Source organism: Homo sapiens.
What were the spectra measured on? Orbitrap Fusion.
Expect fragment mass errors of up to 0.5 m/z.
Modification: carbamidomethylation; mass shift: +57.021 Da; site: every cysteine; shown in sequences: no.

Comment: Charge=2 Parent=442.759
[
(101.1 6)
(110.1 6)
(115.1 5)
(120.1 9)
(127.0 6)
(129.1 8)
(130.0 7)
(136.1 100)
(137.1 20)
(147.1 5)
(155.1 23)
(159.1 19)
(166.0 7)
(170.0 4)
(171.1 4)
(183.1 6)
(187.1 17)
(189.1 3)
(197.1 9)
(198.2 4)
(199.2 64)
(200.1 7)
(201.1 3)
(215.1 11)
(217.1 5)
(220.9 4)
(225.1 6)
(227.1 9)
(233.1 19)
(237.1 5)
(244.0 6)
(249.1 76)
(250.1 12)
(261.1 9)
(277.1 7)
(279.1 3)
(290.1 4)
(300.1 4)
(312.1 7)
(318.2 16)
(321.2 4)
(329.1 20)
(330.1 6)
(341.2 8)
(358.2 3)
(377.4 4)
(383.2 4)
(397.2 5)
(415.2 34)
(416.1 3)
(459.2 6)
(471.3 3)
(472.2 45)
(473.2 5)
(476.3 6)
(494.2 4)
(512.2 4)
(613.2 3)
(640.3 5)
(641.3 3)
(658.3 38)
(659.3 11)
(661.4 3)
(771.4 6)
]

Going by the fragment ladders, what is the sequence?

Precursor m/z = 442.759, charge = 2+, neutral mass = 883.503 Da.

Start at 19.018 (water plus a proton) and follow the y series from the C-terminus:
y? 155.1: +136.1 = a gap that this step does not resolve
y? 318.2: +163.1 = Y
y? 415.2: +97.0 = P
y? 472.2: +57.0 = G
y? 658.3: +186.1 = W
y? 771.4: +113.1 = L/I
Subtracting the last y ion from MH+: 113.1 = L/I

What the steps support is LLWGPY[gap 136.1]; they leave the rest open. I and L are not distinguished.

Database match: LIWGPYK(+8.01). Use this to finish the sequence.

K(+8.01) weighs 136.109, for the gap of 136.1.
Whole peptide: calculated 883.505 Da, measured 883.503.

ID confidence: firm, 99%
Fragment assignments: immonium Y at 136.1, a2 at 199.2, y4 at 472.2, y5 at 658.3, y3 at 415.2, y1 at 155.1, immonium W at 159.1, y2 at 318.2, y5+i at 659.3, b2 at 227.1, y6 at 771.4, y5-H2O at 640.3, y4+i at 473.2, y3-H2O at 397.2, y2-H2O at 300.1, y3+i at 416.1